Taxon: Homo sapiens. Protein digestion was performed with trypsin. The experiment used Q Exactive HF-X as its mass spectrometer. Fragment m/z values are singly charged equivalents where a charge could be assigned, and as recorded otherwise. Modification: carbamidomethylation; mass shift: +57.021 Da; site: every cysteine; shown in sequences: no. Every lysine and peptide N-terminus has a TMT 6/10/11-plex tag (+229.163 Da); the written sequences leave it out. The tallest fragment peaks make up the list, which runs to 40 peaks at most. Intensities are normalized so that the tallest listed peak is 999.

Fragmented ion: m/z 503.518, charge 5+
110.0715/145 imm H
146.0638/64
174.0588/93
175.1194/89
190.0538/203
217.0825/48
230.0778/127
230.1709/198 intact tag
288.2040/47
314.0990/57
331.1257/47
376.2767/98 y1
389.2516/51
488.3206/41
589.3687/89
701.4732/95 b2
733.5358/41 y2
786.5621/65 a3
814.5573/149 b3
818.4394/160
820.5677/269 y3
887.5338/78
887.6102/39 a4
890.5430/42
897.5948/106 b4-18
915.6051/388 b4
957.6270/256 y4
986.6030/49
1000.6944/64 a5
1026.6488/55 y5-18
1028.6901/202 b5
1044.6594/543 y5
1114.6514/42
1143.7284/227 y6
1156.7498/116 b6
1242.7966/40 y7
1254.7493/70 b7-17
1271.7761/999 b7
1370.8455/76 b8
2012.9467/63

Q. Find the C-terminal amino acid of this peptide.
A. K = lysine.

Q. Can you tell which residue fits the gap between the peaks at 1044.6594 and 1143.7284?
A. The step is 99.0690; valine (V) has residue mass 99.0684 and matches it.

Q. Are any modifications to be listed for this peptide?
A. The answer is no.

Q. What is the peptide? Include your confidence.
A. NKITLQDVVSHSKK (confidence 99%)